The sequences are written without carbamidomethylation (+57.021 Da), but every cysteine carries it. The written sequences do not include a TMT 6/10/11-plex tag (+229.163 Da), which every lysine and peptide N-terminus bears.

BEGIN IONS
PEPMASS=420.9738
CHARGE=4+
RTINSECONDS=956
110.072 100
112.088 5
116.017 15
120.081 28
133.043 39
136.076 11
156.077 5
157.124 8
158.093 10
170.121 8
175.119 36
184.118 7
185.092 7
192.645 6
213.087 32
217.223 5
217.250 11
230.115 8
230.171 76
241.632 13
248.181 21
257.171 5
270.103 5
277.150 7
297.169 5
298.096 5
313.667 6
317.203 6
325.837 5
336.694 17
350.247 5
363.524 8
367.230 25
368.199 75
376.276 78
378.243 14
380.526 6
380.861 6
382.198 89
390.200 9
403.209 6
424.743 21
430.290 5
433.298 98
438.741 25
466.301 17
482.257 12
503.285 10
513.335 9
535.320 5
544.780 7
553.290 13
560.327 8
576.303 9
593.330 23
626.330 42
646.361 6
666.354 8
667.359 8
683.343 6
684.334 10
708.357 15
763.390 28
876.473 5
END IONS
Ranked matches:
1) HVCHIPDCGK, probability 99%
Precursor error: +1.1 ppm; Matched intensity: 62%; Bond coverage: 9 of 9; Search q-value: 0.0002; Protein match: Sp2 transcription factor (Sp2, A0ABK0LHR3); Measured neutral mass: 1679.866 Da; Residues whose order the peaks leave open: none
Peak annotations:
110.072 → immonium H
133.043 → immonium C(cam)
184.118 → b1++
185.092 → internal-PD-CO
213.087 → internal-PD
230.171 → whole tag
270.103 → internal-CH-CO
297.169 → y3++
298.096 → internal-CH
313.667 → b3++
363.524 → b7+++
367.230 → b1
376.276 → y1
382.198 → b4++
403.209 → y5++
433.298 → y2
438.741 → b5++
466.301 → b2
544.780 → b7++
576.303 → y3-NH3
593.330 → y3
626.330 → b3
708.357 → y4
763.390 → b4
876.473 → b5

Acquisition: The sample analysed here came from Rattus norvegicus. The sample: material: adenohypophysis; multiplexed conditions: negative control and GnRH (gonadorelin) treated. The proteins had been digested by trypsin. How were the spectra acquired? On Q Exactive HF, using HCD.